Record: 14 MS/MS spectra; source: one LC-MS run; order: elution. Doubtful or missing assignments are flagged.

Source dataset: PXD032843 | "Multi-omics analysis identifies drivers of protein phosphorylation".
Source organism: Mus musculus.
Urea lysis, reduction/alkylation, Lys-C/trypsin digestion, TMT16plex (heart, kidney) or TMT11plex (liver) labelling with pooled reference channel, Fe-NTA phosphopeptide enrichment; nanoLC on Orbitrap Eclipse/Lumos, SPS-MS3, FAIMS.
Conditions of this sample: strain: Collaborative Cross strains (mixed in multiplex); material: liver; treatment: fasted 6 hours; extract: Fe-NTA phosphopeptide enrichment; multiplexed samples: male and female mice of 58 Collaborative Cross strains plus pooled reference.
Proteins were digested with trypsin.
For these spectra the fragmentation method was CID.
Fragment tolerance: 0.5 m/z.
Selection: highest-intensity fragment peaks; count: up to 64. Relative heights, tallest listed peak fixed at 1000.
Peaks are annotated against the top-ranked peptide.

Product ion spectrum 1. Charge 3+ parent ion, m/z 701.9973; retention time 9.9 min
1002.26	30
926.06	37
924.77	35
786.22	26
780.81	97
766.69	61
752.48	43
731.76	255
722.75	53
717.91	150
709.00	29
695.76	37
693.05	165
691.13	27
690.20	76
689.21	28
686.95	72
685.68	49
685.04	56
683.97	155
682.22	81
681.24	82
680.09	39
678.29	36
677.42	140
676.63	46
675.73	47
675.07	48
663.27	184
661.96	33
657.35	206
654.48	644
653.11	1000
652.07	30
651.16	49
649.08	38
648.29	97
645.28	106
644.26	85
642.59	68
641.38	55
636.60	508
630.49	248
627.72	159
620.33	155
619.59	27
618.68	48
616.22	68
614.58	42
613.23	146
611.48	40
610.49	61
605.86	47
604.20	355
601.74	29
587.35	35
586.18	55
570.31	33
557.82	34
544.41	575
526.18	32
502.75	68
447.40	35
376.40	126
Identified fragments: y1+ at 376.40, y2+ at 447.40, y3+ at 544.41, y4+ at 681.24, y5+ at 752.48, y7++ at 502.75, b4+ at 604.20, b5-H2O+ at 657.35, b9-H3PO4++ at 570.31, b10-H3PO4++ at 627.72, b12-H3PO4++ at 731.76, b11-H3PO4++ or y4-H2O+ at 663.27, b12++ or b13-H3PO4++ at 780.81
Leading candidate: (+229.16)-GETSAES(+79.97)EHDAHPAK(+229.16)
Assignment confidence: favoured, 75%
Runners-up: (+229.16)-GETS(+79.97)AESEHDAHPAK(+229.16) - outside chance, 15%; (+229.16)-GET(+79.97)SAESEHDAHPAK(+229.16) - outside chance, 10%
Protein's organism: Mus musculus

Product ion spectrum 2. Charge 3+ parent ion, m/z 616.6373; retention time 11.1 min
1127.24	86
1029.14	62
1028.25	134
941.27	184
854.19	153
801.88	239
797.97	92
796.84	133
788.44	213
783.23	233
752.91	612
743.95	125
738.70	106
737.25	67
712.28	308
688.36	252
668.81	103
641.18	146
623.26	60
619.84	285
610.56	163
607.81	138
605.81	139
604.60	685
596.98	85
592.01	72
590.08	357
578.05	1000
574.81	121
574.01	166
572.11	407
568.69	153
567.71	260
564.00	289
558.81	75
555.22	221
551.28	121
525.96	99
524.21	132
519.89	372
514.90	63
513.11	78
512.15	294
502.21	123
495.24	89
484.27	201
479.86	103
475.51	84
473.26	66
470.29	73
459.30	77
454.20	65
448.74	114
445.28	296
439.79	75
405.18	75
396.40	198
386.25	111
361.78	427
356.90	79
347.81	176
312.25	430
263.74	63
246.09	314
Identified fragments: y2+ at 246.09, y4+ at 512.15, y5+ at 641.18, y6+ at 712.28, y7+ at 783.23, y8+ at 854.19, y9+ at 941.27, y10+ at 1028.25, y10++ at 514.90, b1+ at 386.25, b6++ at 454.20, b10++ at 604.60, b11++ at 668.81, b12++ at 737.25, b13++ at 801.88, b4-H3PO4++ at 312.25, b5-H3PO4++ at 361.78, b6-H3PO4++ at 405.18, b7-H3PO4++ at 448.74, b8-H3PO4++ at 484.27, b8-H2O++ at 524.21, b9-H3PO4++ at 519.89, b11-H3PO4++ at 619.84, b12-H3PO4++ at 688.36, b12-H3PO4+++ at 459.30, b13-H3PO4++ at 752.91, b14-H3PO4++ at 788.44, b10-H3PO4++ or y11-H2O++ at 555.22, parent-H2O+++ at 610.56, y4+ isotope at 513.11, y10+ isotope at 1029.14
Leading candidate: (+229.16)-RPAS(+79.97)VSSAAAEHEAR
Assignment confidence: secure, 99%
Mods: a TMT 6/10/11-plex tag on the N-terminus and phosphorylation on S4
Backbone bonds with an ion: 10 of 14
Protein's organism: Mus musculus
Residues whose order the peaks leave open: P2-V5, A14-R15

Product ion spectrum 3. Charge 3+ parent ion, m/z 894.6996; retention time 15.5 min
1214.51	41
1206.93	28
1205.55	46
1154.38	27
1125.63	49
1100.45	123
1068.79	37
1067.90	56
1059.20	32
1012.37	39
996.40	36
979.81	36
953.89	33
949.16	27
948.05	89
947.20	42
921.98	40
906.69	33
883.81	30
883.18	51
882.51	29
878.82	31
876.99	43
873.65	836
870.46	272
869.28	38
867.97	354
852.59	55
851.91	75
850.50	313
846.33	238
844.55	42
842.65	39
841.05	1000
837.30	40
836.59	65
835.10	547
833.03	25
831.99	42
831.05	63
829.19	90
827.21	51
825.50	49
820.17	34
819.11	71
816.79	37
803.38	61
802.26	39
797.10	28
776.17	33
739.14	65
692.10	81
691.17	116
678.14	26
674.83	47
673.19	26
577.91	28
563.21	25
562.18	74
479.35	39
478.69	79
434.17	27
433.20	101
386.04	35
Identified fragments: y2+ at 433.20, y3+ at 562.18, y4+ at 691.17, y5+ at 819.11, y11++ at 803.38, y12++ at 867.97, y14++ at 953.89, b4+ at 776.17, b6+ at 948.05, b2-H3PO4+ at 386.04, b4-H3PO4+ at 678.14, b7-H2O+ at 1059.20, b13-H3PO4++ at 883.18, b14-H3PO4++ at 947.20, y2+ isotope at 434.17, y3+ isotope at 563.21, y5+ isotope at 820.17, b6+ isotope at 949.16
Leading candidate: (+229.16)-SS(+79.97)YEGDEEEEM(+15.99)DHQEEGK(+229.16)
Assignment confidence: uncertain, 60%
Runners-up: (+229.16)-S(+79.97)SYEGDEEEEM(+15.99)DHQEEGK(+229.16) - outside chance, 35%
Protein's organism: Mus musculus

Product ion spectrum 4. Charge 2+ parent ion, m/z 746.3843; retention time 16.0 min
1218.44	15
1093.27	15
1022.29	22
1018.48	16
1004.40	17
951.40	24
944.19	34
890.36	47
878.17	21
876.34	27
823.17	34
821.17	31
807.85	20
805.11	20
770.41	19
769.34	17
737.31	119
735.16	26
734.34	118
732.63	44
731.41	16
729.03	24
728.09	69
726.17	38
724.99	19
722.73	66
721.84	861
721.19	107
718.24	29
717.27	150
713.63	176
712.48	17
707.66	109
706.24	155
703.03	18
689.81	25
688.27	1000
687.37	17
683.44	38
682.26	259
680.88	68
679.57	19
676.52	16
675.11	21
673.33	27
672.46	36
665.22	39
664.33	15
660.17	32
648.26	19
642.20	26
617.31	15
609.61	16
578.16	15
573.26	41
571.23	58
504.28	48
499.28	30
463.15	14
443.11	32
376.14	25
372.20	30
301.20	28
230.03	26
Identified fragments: y1+ at 376.14, y2+ at 504.28, b1+ at 301.20, b2+ at 372.20, b3+ at 443.11, b4+ at 571.23, b5+ at 734.34, b6+ at 821.17, y3-H3PO4+ at 573.26, y4-H3PO4+ at 660.17, y6-H3PO4+ at 951.40, y7-H3PO4+ at 1022.29, b5-NH3+ at 717.27, b7-H3PO4+ at 890.36, b8-H3PO4+ at 1018.48, a5+ at 706.24, parent-H2O++ at 737.31, b5-NH3+ isotope at 718.24, b5+ isotope at 735.16
Leading candidate: (+229.16)-AAAQYSS(+79.97)QK(+229.16)
Assignment confidence: probable, 85%
Runners-up: (+229.16)-AAAQYS(+79.97)SQK(+229.16) - outside chance, 5%
Mods: a TMT 6/10/11-plex tag on the N-terminus, phosphorylation on S7 and a TMT 6/10/11-plex tag on K9
Backbone bonds with an ion: 8 of 8
Protein's organism: Mus musculus
Residues whose order the peaks leave open: none

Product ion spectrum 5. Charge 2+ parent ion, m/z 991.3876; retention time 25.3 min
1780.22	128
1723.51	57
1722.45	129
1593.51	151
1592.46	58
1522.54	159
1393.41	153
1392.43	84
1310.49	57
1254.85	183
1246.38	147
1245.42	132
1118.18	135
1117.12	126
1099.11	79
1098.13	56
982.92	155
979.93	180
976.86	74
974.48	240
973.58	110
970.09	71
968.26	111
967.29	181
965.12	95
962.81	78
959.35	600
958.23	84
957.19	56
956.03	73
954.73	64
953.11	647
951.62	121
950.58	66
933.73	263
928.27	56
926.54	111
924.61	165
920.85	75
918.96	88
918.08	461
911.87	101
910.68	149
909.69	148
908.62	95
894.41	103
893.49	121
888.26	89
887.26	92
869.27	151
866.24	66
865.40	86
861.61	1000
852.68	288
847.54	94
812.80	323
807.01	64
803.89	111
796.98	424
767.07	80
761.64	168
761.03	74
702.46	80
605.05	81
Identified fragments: y7+ at 865.40, b3+ at 605.05, b5+ at 887.26, b8+ at 1245.42, b9+ at 1392.43, b11+ at 1592.46, b5-H2O+ at 869.27
Leading candidate: (+229.16)-SQC(+57.02)S(+79.97)DTEQM(+15.99)EAELE
Assignment confidence: favoured, 75%
Runners-up: (+229.16)-S(+79.97)QC(+57.02)SDTEQM(+15.99)EAELE - outside chance, 5%; (+229.16)-SQC(+57.02)SDT(+79.97)EQM(+15.99)EAELE - outside chance, 5%
Protein's organism: Mus musculus

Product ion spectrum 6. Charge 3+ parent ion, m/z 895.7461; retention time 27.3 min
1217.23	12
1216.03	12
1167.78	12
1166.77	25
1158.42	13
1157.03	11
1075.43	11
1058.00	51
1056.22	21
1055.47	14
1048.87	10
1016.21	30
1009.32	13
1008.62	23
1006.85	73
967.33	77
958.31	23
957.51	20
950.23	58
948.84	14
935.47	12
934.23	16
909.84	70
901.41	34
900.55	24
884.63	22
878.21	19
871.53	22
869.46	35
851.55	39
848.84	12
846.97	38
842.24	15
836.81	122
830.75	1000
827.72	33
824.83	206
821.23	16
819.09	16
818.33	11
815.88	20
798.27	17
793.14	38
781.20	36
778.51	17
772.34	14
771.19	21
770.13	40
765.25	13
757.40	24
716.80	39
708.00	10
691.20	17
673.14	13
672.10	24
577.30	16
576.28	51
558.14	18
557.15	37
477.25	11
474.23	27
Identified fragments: y3+ at 576.28, y12++ at 958.31, b2+ at 474.23, b4+ at 770.13, b8++ at 757.40, b3-H3PO4+ at 557.15, b11-H3PO4++ at 884.63, b14-H3PO4++ at 1056.22, b3-H3PO4+ isotope at 558.14, y3+ isotope at 577.30, b4+ isotope at 771.19
Leading candidate: (+229.16)-EDT(+79.97)DQEEK(+229.16)AS(+79.97)NEDVTK(+229.16)
Assignment confidence: secure, 99%
Mods: a TMT 6/10/11-plex tag on the N-terminus, phosphorylation on T3, a TMT 6/10/11-plex tag on K8, phosphorylation on S10 and a TMT 6/10/11-plex tag on K16
Backbone bonds with an ion: 4 of 15
Protein's organism: Mus musculus
Residues whose order the peaks leave open: E1-D2, T3-D4, Q5-K8, A9-D13, V14-K16

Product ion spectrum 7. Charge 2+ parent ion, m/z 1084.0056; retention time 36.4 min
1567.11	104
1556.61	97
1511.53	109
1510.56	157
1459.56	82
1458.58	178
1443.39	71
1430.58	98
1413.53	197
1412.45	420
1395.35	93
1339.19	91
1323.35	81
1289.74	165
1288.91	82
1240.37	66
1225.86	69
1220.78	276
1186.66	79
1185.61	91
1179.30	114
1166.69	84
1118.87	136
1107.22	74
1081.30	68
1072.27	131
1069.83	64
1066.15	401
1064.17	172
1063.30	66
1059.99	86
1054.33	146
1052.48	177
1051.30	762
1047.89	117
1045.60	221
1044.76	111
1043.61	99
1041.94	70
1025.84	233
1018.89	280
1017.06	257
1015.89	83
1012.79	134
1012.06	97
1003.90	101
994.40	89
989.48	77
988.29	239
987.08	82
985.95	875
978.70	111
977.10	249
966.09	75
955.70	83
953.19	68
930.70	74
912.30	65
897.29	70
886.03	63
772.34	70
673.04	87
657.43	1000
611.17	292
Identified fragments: y4+ at 657.43, y5+ at 772.34, y7+ at 988.29, y12+ at 1556.61, b3+ at 611.17, b6+ at 897.29, b7+ at 1064.17, b8+ at 1179.30, b10+ at 1395.35, b11+ at 1510.56, y12-H3PO4+ at 1458.58, b7-H3PO4+ at 966.09, b8-H3PO4+ at 1081.30, b11-H3PO4+ at 1412.45, y7+ isotope at 989.48, b11-H3PO4+ isotope at 1413.53, y12-H3PO4+ isotope at 1459.56, b11+ isotope at 1511.53
Leading candidate: (+229.16)-HEDGTQS(+79.97)DSEDPLAK(+229.16)
Assignment confidence: favoured, 75%
Runners-up: (+229.16)-HEDGT(+79.97)QSDSEDPLAK(+229.16) - outside chance, 15%; none of these - outside chance, 10%
Protein's organism: Mus musculus

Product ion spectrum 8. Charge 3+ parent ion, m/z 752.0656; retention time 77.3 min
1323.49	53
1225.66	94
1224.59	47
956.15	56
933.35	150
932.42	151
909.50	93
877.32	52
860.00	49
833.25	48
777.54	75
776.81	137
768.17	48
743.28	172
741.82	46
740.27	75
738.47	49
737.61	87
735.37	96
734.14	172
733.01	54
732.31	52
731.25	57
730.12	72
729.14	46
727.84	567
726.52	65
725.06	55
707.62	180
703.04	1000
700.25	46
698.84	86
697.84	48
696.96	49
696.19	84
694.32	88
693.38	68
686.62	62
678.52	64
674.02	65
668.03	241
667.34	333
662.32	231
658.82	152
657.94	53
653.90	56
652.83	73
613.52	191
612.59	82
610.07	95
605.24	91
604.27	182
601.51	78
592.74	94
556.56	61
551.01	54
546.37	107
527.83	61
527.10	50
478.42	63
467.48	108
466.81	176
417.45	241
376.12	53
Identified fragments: y1+ at 376.12, y3+ at 604.27, y9+ at 1225.66, y9++ at 613.52, b6+ at 696.19, b7+ at 833.25, b7++ at 417.45, b8+ at 932.42, b8++ at 466.81, b10++ at 551.01, b11++ at 601.51, y10-H3PO4+ at 1224.59, b15-H3PO4++ at 776.81, y11-H3PO4++ or y10++ at 662.32, y3+ isotope at 605.24
Leading candidate: (+229.16)-GPGVGVHVPATPQGS(+79.97)PMK(+229.16)
Assignment confidence: secure, 98%
Mods: a TMT 6/10/11-plex tag on the N-terminus, phosphorylation on S15 and a TMT 6/10/11-plex tag on K18
Backbone bonds with an ion: 8 of 17
Protein's organism: Mus musculus
Residues whose order the peaks leave open: G1-V6, P12-S15, P16-M17

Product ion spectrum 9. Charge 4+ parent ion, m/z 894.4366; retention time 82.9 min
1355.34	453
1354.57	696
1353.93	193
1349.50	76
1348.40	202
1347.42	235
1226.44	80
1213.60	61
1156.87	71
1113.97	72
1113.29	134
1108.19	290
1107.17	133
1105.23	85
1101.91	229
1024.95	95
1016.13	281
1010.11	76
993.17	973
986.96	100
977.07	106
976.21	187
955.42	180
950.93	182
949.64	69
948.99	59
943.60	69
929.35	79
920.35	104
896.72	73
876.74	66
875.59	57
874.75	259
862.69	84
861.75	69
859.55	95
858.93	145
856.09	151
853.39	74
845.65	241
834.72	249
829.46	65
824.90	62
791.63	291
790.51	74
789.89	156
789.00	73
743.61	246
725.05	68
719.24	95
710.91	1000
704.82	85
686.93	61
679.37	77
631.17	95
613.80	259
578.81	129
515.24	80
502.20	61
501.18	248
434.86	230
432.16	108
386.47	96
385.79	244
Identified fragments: y6+ at 719.24, y7+ at 790.51, y12+ at 1347.42, y17++ at 950.93, y20++ at 1113.29, y21++ at 1156.87, y22++ at 1213.60, y25++ at 1354.57, y26+++ at 955.42, y27+++ at 993.17, b2+ at 432.16, b18+++ at 743.61, y4-H2O+ at 515.24, b3-H3PO4+ at 501.18, b5-H3PO4++ at 385.79, b12-H3PO4++ at 725.05, b18-H3PO4+++ at 710.91, b23-H3PO4+++ at 896.72, b3-H3PO4+ isotope at 502.20, y12+ isotope at 1348.40
Leading candidate: (+229.16)-SDS(+79.97)LRPALNSPVERPSPDLEEGEASVQTER
Assignment confidence: favoured, 75%
Runners-up: (+229.16)-S(+79.97)DSLRPALNSPVERPSPDLEEGEASVQTER - outside chance, 15%; (+229.16)-SDSLRPALNS(+79.97)PVERPSPDLEEGEASVQTER - outside chance, 5%
Protein's organism: Mus musculus

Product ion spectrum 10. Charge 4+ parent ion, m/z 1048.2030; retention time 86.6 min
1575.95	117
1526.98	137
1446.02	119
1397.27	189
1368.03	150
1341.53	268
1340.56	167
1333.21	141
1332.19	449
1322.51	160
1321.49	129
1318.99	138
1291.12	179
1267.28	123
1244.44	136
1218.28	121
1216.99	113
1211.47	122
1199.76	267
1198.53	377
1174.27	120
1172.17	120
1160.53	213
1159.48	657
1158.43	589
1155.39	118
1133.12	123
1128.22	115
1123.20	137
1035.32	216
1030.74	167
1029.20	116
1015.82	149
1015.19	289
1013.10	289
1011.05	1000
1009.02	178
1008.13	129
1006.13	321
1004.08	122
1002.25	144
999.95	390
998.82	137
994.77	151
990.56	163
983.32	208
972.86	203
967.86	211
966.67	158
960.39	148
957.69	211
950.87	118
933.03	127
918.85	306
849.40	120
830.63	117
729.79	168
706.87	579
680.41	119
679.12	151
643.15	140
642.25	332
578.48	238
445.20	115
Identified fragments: y11+ at 1158.43, y12+ at 1321.49, y17++ at 960.39, y21++ at 1198.53, b9+ at 1155.39, b9++ at 578.48, b10++ at 642.25, b11++ at 706.87, y24-H3PO4++ at 1340.56, b14-H3PO4++ at 849.40, b16-H3PO4++ at 957.69, b2+ or y4-NH3+ at 445.20
Leading candidate: (+229.16)-SQPHSSTSNQETS(+79.97)DSEMEMEAEHYPNGVLESVSTR
Assignment confidence: uncertain, 40%
Runners-up: (+229.16)-SQPHSSTSNQET(+79.97)SDSEMEMEAEHYPNGVLESVSTR - outside chance, 15%; (+229.16)-SQPHSSTSNQETSDS(+79.97)EMEMEAEHYPNGVLESVSTR - outside chance, 10%; (+229.16)-SQPHSSTSNQETSDSEMEMEAEHY(+79.97)PNGVLESVSTR - outside chance, 5%; none of these - outside chance, 30%

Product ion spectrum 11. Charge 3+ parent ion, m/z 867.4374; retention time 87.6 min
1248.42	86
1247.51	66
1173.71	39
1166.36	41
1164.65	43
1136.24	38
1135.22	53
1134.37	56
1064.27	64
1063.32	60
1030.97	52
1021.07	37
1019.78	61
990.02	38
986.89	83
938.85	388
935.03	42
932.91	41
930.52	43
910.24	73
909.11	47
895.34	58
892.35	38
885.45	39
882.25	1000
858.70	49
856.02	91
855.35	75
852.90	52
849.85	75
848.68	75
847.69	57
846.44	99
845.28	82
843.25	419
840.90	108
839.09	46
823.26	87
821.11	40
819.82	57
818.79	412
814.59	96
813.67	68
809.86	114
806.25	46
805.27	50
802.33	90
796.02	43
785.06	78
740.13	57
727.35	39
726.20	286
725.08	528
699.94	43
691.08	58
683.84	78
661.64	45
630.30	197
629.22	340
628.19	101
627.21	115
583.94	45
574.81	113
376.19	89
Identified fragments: y6+ at 725.08, b4+ at 629.22, b6+ at 823.26, b7+ at 910.24, b14++ at 846.44, b15++ at 882.25, b16++ at 938.85, b17++ at 986.89, y6-H3PO4+ at 627.21, y7-H3PO4+ at 740.13, y13-H3PO4++ at 683.84, b6-H2O+ at 805.27
Leading candidate: (+229.16)-AQSLPPSPENAELQAIPGS(+79.97)QTR
Assignment confidence: favoured, 65%
Runners-up: (+229.16)-AQSLPPSPENAELQAIPGSQT(+79.97)R - outside chance, 25%
Protein's organism: Mus musculus

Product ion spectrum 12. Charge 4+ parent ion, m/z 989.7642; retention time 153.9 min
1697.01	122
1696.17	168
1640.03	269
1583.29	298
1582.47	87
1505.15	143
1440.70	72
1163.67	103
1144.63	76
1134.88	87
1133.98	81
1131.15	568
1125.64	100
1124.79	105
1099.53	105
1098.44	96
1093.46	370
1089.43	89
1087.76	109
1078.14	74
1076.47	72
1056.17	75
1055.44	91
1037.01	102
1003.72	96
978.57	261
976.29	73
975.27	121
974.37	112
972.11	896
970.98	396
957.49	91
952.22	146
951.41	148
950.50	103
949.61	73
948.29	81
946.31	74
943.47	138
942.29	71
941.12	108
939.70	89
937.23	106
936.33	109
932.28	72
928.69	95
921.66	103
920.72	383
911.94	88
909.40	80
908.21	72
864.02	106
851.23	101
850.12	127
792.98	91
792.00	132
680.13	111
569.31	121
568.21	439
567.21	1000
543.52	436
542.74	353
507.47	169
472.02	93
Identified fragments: y5+ at 567.21, y6+ at 680.13, y9+ at 949.61, b6++ at 472.02, b7++ at 507.47, b8++ at 542.74, b14++ at 792.00, b16++ at 864.02, b17++ at 920.72, b18++ at 970.98, b21++ at 1098.44, b22++ at 1133.98, b32++ at 1582.47, y9-NH3+ at 932.28, b9-H2O+ at 1163.67, b31-H3PO4++ at 1505.15, y5+ isotope at 568.21
Leading candidate: (+229.16)-RLEDQAAAPSSGGLGSLTPSAAGSTSS(+79.97)LAGVGLLPPTPR
Assignment confidence: outside chance, 35%
Runners-up: (+229.16)-RLEDQAAAPSSGGLGSLTPSAAGSTS(+79.97)SLAGVGLLPPTPR - outside chance, 25%; (+229.16)-RLEDQAAAPSSGGLGSLTPSAAGS(+79.97)TSSLAGVGLLPPTPR - outside chance, 15%; (+229.16)-RLEDQAAAPSSGGLGSLTPSAAGST(+79.97)SSLAGVGLLPPTPR - outside chance, 10%; none of these - outside chance, 15%
Protein's organism: Mus musculus

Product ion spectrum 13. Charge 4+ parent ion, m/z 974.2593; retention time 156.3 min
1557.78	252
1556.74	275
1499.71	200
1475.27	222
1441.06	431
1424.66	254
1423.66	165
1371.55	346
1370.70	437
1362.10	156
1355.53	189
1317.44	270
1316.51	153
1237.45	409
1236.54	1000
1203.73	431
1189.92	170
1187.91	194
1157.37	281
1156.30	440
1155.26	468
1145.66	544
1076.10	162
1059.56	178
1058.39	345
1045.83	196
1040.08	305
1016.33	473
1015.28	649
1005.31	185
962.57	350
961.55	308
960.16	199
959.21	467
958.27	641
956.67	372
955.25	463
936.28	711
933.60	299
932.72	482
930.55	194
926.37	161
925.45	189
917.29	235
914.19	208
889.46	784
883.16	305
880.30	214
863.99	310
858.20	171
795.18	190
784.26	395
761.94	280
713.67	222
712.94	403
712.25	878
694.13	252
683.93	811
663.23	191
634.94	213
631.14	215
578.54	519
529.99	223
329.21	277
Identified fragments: y3+ at 329.21, y8+ at 863.99, y10+ at 1058.39, y11+ at 1155.26, y15++ at 761.94, y23++ at 1187.91, y24++ at 1236.54, b7+ at 795.18, b8+ at 958.27, b9+ at 1015.28, b13+ at 1423.66, b26++ at 1370.70, y15-H3PO4+ at 1424.66, y18-H2O++ or b17++ at 917.29, b8+ isotope at 959.21, b9+ isotope at 1016.33, y10+ isotope at 1059.56
Leading candidate: (+229.16)-SPPAAAAYGPPLTPQPSPLSELPQAAPPPGS(+79.97)PTLPGR
Assignment confidence: favoured, 80%
Runners-up: (+229.16)-SPPAAAAYGPPLTPQPSPLSELPQAAPPPGSPT(+79.97)LPGR - outside chance, 10%
Protein's organism: Mus musculus

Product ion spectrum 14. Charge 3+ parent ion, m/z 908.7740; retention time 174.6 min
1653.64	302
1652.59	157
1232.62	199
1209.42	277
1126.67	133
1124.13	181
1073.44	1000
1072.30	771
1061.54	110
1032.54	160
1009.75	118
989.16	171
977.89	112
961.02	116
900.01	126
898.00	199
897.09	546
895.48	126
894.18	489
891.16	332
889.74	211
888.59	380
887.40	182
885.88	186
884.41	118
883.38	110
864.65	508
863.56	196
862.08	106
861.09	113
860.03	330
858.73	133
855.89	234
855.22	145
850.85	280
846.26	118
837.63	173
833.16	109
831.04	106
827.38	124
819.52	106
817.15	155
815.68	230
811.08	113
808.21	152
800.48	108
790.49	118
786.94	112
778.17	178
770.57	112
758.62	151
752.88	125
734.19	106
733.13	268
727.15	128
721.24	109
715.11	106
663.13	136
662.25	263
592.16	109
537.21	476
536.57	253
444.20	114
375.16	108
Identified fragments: y4+ at 662.25, y6+ at 864.65, y12++ at 770.57, a2+ at 444.20, y4+ isotope at 663.13
Leading candidate: (+229.16)-ELY(+79.97)HSDMISINFTDSSQAK(+229.16)
Assignment confidence: outside chance, 15%
Runners-up: (+229.16)-ELYHSDMIS(+79.97)INFTDSSQAK(+229.16) - outside chance, 15%; (+229.16)-ELYHSDMISINFTDS(+79.97)SQAK(+229.16) - outside chance, 15%; (+229.16)-ELYHS(+79.97)DMISINFTDSSQAK(+229.16) - outside chance, 10%; none of these - uncertain, 45%